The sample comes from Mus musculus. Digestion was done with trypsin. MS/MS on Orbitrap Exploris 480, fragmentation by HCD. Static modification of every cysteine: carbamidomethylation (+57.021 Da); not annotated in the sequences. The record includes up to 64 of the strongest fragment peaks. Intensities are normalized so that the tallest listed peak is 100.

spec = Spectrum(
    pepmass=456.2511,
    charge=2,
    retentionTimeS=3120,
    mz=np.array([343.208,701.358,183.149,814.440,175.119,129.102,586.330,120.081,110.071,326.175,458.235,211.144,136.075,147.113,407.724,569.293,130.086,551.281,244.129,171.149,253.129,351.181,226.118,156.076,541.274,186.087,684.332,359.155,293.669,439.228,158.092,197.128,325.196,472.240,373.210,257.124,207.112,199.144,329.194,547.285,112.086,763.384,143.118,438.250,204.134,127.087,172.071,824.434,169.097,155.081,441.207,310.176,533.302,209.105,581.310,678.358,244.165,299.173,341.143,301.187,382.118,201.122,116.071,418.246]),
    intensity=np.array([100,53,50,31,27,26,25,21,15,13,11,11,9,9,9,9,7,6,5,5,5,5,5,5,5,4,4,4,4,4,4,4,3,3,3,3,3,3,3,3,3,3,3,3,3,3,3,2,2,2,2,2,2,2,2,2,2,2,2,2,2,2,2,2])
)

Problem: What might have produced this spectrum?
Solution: PLDKDPAR, 0.99

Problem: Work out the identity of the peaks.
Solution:
* 343.208 = y3
* 701.358 = y6
* 183.149 = a2
* 814.440 = y7
* 175.119 = y1
* 586.330 = y5
* 326.175 = b3
* 458.235 = y4
* 211.144 = b2
* 407.724 = y7^2
* 569.293 = b5
* 551.281 = b5-H2O
* 244.129 = int(DK)
* 351.181 = y6^2
* 684.332 = y6-NH3
* 359.155 = int(DKD)
* 293.669 = y5^2
* 158.092 = y1-NH3
* 325.196 = y3-H2O
* 472.240 = int(LDKD)
* 112.086 = immonium R-NH3
* 169.097 = int(PA)
* 441.207 = y4-NH3

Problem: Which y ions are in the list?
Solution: y1, y3, y4, y5, y6 and y7.